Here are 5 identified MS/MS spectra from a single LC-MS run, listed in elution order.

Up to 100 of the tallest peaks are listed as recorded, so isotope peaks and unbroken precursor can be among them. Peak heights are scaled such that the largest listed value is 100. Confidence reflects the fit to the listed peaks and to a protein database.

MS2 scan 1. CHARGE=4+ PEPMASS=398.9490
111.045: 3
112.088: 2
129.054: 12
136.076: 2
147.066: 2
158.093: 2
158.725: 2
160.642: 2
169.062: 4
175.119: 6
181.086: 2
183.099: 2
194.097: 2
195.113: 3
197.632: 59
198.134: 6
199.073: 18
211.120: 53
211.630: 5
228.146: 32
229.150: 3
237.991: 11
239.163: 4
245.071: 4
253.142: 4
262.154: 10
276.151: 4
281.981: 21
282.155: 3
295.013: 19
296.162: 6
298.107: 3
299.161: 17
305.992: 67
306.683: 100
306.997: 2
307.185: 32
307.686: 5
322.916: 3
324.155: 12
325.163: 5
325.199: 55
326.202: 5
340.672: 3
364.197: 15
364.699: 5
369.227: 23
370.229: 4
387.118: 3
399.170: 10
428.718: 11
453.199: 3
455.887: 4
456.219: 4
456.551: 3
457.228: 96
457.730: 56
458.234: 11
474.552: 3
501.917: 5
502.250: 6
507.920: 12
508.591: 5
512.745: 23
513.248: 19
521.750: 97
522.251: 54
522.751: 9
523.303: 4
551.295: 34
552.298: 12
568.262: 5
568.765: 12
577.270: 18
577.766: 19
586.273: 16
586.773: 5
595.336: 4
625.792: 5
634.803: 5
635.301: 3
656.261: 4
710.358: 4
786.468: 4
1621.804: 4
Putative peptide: ARPPEEGEDSRPPR
ID confidence: 99%
Chemical formula: C65H105N23O24
From protein: Histone-lysine N-methyltransferase 2D (KMT2D, O14686)
Residues: 4965-4978
Species: Homo sapiens
Annotation:
175.119,y1
369.227,y3
306.683,y5++
364.197,y6++
428.718,y7++
457.228,y8++
521.750,y9++
586.273,y10++
634.803,y11++
455.887,y12+++
507.920,y13+++
228.146,b2
325.199,b3
211.630,b4++
551.295,b5
276.151,b5++
340.672,b6++
158.093,y1-NH3
595.336,y5-NH3
710.358,y6-NH3
512.745,y9-H2O++
577.270,y10-H2O++
625.792,y11-H2O++
211.120,b2-NH3
523.303,a5
195.113,int(PP)
324.155,int(PPE)
453.199,int(PPEE)
456.219,int(DSRP)
112.088,immonium R-NH3
229.150,b2 isotope
307.185,y5++ isotope
307.686,y5++ 2nd isotope
326.202,b3 isotope
364.699,y6++ isotope
370.229,y3 isotope
457.730,y8++ isotope
458.234,y8++ 2nd isotope
513.248,y9-H2O++ isotope
522.251,y9++ isotope
522.751,y9++ 2nd isotope
552.298,b5 isotope
586.773,y10++ isotope
635.301,y11++ isotope

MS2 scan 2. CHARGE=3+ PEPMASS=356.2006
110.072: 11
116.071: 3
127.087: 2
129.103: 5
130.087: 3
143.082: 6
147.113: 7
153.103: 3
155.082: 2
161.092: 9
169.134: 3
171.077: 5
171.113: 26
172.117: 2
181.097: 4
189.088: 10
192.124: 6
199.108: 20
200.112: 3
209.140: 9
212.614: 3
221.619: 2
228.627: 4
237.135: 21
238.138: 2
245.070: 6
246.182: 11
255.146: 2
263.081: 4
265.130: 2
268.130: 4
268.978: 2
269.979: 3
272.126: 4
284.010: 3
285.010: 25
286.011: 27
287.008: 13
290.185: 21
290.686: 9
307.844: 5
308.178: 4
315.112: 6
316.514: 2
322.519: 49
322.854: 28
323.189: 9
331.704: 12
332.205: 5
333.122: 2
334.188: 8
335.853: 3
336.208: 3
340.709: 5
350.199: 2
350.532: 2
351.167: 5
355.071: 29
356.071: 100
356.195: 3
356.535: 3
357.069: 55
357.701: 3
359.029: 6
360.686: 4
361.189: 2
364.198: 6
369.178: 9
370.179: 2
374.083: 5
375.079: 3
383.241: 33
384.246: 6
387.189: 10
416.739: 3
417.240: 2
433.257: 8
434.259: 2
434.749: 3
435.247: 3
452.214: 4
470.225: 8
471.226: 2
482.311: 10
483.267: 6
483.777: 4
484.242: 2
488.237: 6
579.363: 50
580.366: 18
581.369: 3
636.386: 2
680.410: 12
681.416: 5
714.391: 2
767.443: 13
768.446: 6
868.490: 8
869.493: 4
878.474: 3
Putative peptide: TPTSTPVHVK
ID confidence: 98%
Chemical formula: C47H79N13O15
From protein: YEATS domain-containing protein 2 (YEATS2, Q9ULM3)
Residues: 478-487
Species: Homo sapiens
Annotation:
147.113,y1
246.182,y2
383.241,y3
192.124,y3++
482.311,y4
579.363,y5
290.185,y5++
680.410,y6
340.709,y6++
767.443,y7
868.490,y8
434.749,y8++
322.519,y9+++
199.108,b2
387.189,b4
488.237,b5
129.103,y1-H2O
130.087,y1-NH3
331.704,y6-H2O++
181.097,b2-H2O
369.178,b4-H2O
470.225,b5-H2O
171.113,a2
350.199,p-H2O+++
161.092,int(TS-CO)
171.077,int(TS-H2O)
189.088,int(TS)
209.140,int(VH-CO)
237.135,int(VH)
334.188,int(PVH)
433.257,int(PVHV)
484.242,int(PTSTP)
110.072,immonium H
172.117,a2 isotope
200.112,b2 isotope
238.138,int(VH) isotope
290.686,y5++ isotope
322.854,y9+++ isotope
323.189,y9+++ 2nd isotope
332.205,y6-H2O++ isotope
350.532,p-H2O+++ isotope
370.179,b4-H2O isotope
384.246,y3 isotope
434.259,int(PVHV) isotope
435.247,y8++ isotope
471.226,b5-H2O isotope
580.366,y5 isotope
581.369,y5 2nd isotope
681.416,y6 isotope
768.446,y7 isotope
869.493,y8 isotope

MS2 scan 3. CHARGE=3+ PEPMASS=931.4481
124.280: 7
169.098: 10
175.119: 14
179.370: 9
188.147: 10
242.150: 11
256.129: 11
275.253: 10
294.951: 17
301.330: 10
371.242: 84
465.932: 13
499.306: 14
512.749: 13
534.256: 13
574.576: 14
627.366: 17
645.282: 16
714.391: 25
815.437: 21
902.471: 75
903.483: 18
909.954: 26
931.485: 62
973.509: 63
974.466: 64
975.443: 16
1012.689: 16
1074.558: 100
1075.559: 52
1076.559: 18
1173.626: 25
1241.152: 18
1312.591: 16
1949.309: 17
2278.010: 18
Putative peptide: QLSTSSDSPAPASSSSQVTASTSQQPVR via the M+1 peak
ID confidence: 85%
Other candidates: something else - 15%
Chemical formula: C112H187N35O48
From protein: KAT8 regulatory NSL complex subunit 1 (KANSL1, Q7Z3B3)
Residues: 825-852
Species: Homo sapiens
Annotation:
175.119,y1
371.242,y3
627.366,y5
714.391,y6
815.437,y7
902.471,y8
973.509,y9
1074.558,y10
1173.626,y11
242.150,b2
169.098,int(PA)
256.129,int(SPA)
1075.559,y10 isotope
1076.559,y10 2nd isotope

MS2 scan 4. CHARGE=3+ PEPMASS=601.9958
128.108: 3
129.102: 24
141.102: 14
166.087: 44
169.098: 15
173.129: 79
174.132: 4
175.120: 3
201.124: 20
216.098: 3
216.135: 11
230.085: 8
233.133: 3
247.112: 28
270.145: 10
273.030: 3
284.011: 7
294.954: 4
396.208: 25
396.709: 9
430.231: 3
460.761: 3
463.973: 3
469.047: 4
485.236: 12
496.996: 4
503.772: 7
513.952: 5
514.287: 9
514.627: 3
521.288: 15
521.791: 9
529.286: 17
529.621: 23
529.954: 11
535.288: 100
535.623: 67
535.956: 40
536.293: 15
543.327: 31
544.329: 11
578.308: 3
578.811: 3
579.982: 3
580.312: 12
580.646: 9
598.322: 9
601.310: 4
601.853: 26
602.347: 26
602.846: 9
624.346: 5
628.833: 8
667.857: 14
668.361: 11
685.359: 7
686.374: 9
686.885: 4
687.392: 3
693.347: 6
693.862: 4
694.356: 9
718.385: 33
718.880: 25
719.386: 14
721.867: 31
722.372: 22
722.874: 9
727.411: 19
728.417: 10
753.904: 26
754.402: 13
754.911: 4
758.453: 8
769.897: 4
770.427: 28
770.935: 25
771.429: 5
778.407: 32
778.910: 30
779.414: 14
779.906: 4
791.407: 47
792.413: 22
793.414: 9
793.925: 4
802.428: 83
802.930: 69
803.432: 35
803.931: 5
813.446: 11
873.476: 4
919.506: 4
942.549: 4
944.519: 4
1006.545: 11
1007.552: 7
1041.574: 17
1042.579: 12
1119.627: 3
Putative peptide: TVPATSQLSKPGTTM(ox)LR
ID confidence: 90%
Chemical formula: C76H134N22O26S
From protein: YEATS domain-containing protein 2 (YEATS2, Q9ULM3)
Residues: 931-947
Species: Homo sapiens
Annotation:
175.120,y1
694.356,y6
791.407,y7
396.208,y7++
919.506,y8
1006.545,y9
503.772,y9++
1119.627,y10
624.346,y11++
667.857,y12++
718.385,y13++
753.904,y14++
802.428,y15++
535.288,y15+++
201.124,b2
685.359,b7
727.411,y7-CH4SO
770.427,y15-CH4SO++
173.129,a2
270.145,int(PAT)
430.231,int(TSQL)
485.236,int(PATSQ)
598.322,int(PATSQL)
174.132,a2 isotope
396.709,y7++ isotope
535.623,y15+++ isotope
535.956,y15+++ 2nd isotope
536.293,y15+++ 3rd isotope
668.361,y12++ isotope
718.880,y13++ isotope
719.386,y13++ 2nd isotope
728.417,y7-CH4SO isotope
754.402,y14++ isotope
770.935,y15-CH4SO++ isotope
792.413,y7 isotope
793.414,y7 2nd isotope
802.930,y15++ isotope
803.432,y15++ 2nd isotope
803.931,y15++ 3rd isotope
1007.552,y9 isotope

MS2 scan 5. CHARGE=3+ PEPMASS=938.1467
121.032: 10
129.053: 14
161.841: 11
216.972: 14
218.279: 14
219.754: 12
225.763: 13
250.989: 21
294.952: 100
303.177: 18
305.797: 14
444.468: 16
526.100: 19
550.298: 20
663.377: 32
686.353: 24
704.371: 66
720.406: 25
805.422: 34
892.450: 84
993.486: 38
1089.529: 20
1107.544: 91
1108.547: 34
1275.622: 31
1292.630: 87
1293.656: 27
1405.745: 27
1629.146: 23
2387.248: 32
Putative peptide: VVDHVLGPLNSSTSLGQNTSTSSNLQR via the M+1 peak
ID confidence: 90%
Chemical formula: C116H195N37O44
From protein: Histone-lysine N-methyltransferase 2A (KMT2A, Q03164)
Residues: 2242-2268
Species: Homo sapiens
Annotation:
303.177,y2
704.371,y6
805.422,y7
892.450,y8
993.486,y9
1107.544,y10
1292.630,y12
550.298,b5
663.377,b6
720.406,b7
686.353,y6-H2O
1089.529,y10-H2O
1108.547,y10 isotope

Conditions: Source species: Homo sapiens. The protease used was trypsin. Which fragmentation method? HCD.